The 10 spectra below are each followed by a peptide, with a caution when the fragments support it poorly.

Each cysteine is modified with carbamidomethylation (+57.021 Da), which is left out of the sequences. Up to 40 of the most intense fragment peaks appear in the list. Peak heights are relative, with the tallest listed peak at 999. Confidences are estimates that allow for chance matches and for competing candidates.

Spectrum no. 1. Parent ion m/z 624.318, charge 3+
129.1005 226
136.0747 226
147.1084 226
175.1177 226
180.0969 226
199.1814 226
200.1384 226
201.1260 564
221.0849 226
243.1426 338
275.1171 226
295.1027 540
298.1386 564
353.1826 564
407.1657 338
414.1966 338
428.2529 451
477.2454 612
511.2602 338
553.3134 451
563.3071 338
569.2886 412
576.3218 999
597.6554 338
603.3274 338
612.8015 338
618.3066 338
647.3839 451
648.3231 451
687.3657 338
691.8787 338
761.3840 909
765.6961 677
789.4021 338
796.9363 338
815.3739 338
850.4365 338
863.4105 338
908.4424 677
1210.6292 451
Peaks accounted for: y4 477.2454, y5 576.3218, y8 908.4424, y9^2+ 511.2602, y14^2+ 796.9363, b7 850.4365, b10^2+ 612.8015, b11^2+ 648.3231, p-H2O^3+ 618.3066, Y immonium 136.0747
Proposed sequence: YDKKIDSLM[+15.9949]NAVGCLK
Probability correct: 0.90
Molecular formula: C80H135N21O26S2; Theoretical neutral mass: 1869.9329 Da; Share of listed intensity explained: 29%; Observed mass: 1869.932 Da

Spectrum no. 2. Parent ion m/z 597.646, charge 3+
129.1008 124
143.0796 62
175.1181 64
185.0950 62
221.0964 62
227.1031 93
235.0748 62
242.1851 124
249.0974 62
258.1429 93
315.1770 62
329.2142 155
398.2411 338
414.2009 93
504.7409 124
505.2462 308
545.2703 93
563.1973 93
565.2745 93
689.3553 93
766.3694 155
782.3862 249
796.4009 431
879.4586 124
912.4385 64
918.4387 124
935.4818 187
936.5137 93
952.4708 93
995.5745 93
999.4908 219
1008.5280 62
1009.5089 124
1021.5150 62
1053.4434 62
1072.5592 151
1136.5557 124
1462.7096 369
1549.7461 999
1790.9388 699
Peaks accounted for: y1 175.1181, y8 999.4908, y9 1136.5557, y12 1462.7096, y13 1549.7461, b2 242.1851, b3 329.2142, b8 879.4586, y13-H2O^2+ 766.3694
Proposed sequence: LKSPTQHSLQM[+15.9949]SVYR
Probability correct: 0.90
Molecular formula: C77H127N23O24S; Theoretical neutral mass: 1789.9145 Da; Share of listed intensity explained: 35%; Observed mass: 1789.916 Da

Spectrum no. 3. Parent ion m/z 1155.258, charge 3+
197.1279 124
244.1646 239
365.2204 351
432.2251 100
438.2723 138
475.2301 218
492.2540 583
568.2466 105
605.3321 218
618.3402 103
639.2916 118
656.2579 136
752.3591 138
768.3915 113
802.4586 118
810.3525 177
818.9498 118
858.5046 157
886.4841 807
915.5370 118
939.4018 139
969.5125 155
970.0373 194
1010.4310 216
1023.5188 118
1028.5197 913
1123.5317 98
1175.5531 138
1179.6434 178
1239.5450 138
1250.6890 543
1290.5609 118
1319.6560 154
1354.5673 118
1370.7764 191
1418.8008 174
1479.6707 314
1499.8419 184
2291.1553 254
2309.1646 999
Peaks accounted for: y4 492.2540, y5 605.3321, y6 768.3915, y8 1028.5197, y10 1319.6560, y11 1479.6707, b9 886.4841, b12 1179.6434, b13 1250.6890, b15 1418.8008, y4-NH3 475.2301, b22-NH3 2291.1553, internal PV 197.1279, internal PPVA 365.2204, internal PVIQ 438.2723
Proposed sequence: KVCGGISALPPVAPAPVIQECYQPYYLPGYR
Probability correct: 0.90
Molecular formula: C160H243N39O43S2; Theoretical neutral mass: 3462.7468 Da; Share of listed intensity explained: 53%; Observed mass: 3462.752 Da

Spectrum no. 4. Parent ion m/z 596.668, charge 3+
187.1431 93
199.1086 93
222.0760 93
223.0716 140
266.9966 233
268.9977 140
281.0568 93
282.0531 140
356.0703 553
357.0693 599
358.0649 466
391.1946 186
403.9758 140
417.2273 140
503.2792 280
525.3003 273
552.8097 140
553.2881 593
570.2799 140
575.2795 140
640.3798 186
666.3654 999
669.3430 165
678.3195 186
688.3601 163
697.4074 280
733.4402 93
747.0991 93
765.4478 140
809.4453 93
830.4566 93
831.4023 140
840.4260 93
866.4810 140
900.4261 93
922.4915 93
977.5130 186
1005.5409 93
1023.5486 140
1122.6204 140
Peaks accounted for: y5 553.2881, y6 666.3654, y7 765.4478, y8 866.4810, b5 640.3798, b6 697.4074, b10 1023.5486, b11 1122.6204, y10-NH3 977.5130, b8-H2O^2+ 417.2273, b10-H2O 1005.5409, b10-H2O^2+ 503.2792, b11-H2O^2+ 552.8097
Proposed sequence: LRQELGPGATVLGSPHR
Probability correct: 0.90
Molecular formula: C77H130N26O23; Theoretical neutral mass: 1786.9802 Da; Share of listed intensity explained: 42%; Observed mass: 1786.982 Da

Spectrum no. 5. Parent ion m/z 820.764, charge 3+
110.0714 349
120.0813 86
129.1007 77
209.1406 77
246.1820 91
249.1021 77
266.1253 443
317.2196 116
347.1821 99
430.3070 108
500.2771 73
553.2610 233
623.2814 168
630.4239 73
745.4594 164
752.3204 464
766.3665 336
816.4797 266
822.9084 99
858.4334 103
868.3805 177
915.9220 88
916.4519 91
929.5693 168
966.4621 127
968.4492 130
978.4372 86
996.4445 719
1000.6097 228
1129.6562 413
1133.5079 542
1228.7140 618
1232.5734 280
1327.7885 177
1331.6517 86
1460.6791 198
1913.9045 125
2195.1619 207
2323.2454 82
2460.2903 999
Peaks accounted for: y2 246.1820, y3 317.2196, y4 430.3070, y6 630.4239, y7 745.4594, y8 816.4797, y9 929.5693, y10 1000.6097, y11 1129.6562, y12 1228.7140, y13 1327.7885, y20 2195.1619, y21 2323.2454, b2 266.1253, b5 623.2814, b6 752.3204, b8 996.4445, b9 1133.5079, b10 1232.5734, b11 1331.6517, b12 1460.6791, b13^2+ 766.3665, b14^2+ 822.9084, b15^2+ 858.4334, b17^2+ 966.4621, b2-NH3 249.1021, b3-H2O 347.1821, b8-H2O 978.4372, b17-H2O 1913.9045, a8 968.4492, p 2460.2903, H immonium 110.0714, F immonium 120.0813
Proposed sequence: HQVEEEPFHVVEALADTVLAVK
Probability correct: 0.99
Molecular formula: C111H174N28O35; Theoretical neutral mass: 2459.2696 Da; Share of listed intensity explained: 91%; Observed mass: 2459.270 Da

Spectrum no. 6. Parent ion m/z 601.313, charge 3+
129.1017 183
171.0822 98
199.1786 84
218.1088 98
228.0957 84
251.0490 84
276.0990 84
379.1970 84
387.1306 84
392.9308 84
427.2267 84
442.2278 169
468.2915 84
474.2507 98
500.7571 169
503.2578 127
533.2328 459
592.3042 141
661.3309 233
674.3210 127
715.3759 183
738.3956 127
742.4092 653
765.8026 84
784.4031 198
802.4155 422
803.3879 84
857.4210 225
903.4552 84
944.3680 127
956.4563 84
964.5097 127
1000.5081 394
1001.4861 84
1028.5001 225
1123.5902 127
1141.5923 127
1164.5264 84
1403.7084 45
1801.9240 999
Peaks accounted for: y4 533.2328, y5 661.3309, y7 903.4552, y8 1000.5081, y8^2+ 500.7571, b6 715.3759, b7 802.4155, b9 1028.5001, b10 1141.5923, y1-H2O 129.1017, y6-NH3^2+ 379.1970, y10-NH3^2+ 592.3042, b7-H2O 784.4031, b9-CH4SO 964.5097, internal PCE 387.1306
Proposed sequence: KPTM[+15.9949]QLSPEIKPCEK
Probability correct: 0.90
Molecular formula: C77H132N20O25S2; Theoretical neutral mass: 1800.9114 Da; Share of listed intensity explained: 44%; Observed mass: 1800.917 Da

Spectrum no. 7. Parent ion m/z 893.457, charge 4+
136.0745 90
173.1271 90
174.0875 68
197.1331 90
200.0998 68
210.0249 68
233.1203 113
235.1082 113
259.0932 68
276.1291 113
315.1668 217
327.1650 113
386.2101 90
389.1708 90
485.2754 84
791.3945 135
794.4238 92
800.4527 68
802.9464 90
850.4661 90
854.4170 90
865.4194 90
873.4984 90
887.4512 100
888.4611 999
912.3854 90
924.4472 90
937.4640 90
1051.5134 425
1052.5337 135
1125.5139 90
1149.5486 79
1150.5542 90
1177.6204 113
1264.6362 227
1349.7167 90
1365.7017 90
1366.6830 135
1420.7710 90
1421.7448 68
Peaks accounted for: y7 791.3945, y8 888.4611, y9 1051.5134, y12 1264.6362, y13 1365.7017, b5 485.2754, b14 1349.7167, b15 1420.7710, b17-NH3^2+ 794.4238, b18-H2O^2+ 850.4661, internal SNL 315.1668, Y immonium 136.0745
Proposed sequence: VASNLAQSLATHGVAPSLAQASMTGGVYPSLNQSSR
Probability correct: 0.60
Observed mass: 3569.799 Da

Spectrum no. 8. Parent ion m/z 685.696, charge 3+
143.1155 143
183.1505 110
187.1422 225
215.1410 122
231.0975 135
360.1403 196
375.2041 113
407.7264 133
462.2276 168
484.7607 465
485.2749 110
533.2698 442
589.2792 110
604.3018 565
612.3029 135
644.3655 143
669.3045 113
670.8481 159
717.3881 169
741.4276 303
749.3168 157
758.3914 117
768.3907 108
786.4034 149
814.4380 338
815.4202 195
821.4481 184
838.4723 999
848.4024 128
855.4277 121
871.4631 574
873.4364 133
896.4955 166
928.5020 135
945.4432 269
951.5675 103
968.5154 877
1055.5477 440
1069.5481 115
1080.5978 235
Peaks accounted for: y5 375.2041, y6 462.2276, y7 533.2698, y8 604.3018, y9 717.3881, y10 814.4380, y10^2+ 407.7264, y11 871.4631, y12 968.5154, y12^2+ 484.7607, y13 1055.5477, b2 215.1410, b12-H2O 1069.5481, a2 187.1422
Proposed sequence: TLPLSSSGTGVSPGPIAASGGGGK
Probability correct: 0.90
Molecular formula: C87H147N25O32; Theoretical neutral mass: 2054.0644 Da; Share of listed intensity explained: 49%; Observed mass: 2054.066 Da

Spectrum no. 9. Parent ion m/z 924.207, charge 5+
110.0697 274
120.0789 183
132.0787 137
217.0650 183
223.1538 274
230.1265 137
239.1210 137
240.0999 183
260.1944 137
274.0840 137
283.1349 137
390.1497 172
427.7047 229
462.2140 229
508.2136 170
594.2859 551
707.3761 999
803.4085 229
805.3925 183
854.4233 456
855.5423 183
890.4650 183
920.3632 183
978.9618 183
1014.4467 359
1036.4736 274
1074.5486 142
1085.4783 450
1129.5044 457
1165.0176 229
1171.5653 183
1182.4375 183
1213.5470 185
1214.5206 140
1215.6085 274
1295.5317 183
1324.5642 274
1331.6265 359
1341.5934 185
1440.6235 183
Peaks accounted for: y2 260.1944, y7 890.4650, y10 1171.5653, y11 1331.6265, y18^2+ 1129.5044, y19^2+ 1165.0176, y21^2+ 1295.5317, b5 594.2859, b6 707.3761, b7 854.4233, b7^2+ 427.7047, b8 1014.4467, b9 1085.4783, b10 1213.5470, b11 1341.5934, b11-NH3 1324.5642, a2 223.1538, H immonium 110.0697
Proposed sequence: HILDDIM[+15.9949]CAQQVVSSQEGM[+15.9949]NAWDSWSQHCSGHDLSEWLK
Probability correct: 0.90
Molecular formula: C195H290N56O67S4; Theoretical neutral mass: 4615.9890 Da; Share of listed intensity explained: 60%; Observed mass: 4615.999 Da

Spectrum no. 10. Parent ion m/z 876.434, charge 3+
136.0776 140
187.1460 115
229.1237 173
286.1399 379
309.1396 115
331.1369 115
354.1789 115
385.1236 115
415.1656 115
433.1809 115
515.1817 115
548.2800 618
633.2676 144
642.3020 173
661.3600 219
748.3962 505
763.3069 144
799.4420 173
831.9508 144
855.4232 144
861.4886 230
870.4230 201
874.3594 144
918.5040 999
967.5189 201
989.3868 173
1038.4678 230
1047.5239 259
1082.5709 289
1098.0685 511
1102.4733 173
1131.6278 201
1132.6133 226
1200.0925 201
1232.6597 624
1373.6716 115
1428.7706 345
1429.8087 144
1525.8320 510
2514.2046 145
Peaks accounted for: y5 548.2800, y6 661.3600, y7 748.3962, y8 861.4886, y9 918.5040, y12 1131.6278, y13 1232.6597, y15 1428.7706, y16 1525.8320, y17^2+ 831.9508, y20^2+ 967.5189, y22^2+ 1098.0685, y24^2+ 1200.0925, y25 2514.2046, b3 286.1399, b4 433.1809, b10 1102.4733, b4-H2O 415.1656, b10-CH4SO 1038.4678, p-H2O^3+ 870.4230
Proposed sequence: IDGM[+15.9949]TCSLAHPPVTGGVGLSIGQTSR
Probability correct: 0.99
Molecular formula: C109H183N33O38S2; Theoretical neutral mass: 2626.2843 Da; Share of listed intensity explained: 68%; Observed mass: 2626.280 Da

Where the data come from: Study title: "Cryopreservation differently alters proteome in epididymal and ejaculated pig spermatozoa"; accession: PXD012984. Organism(s): Sus scrofa domesticus. Sample conditions: material: spermatozoa. Peptides were produced with trypsin as the protease. Run on TripleTOF 5600.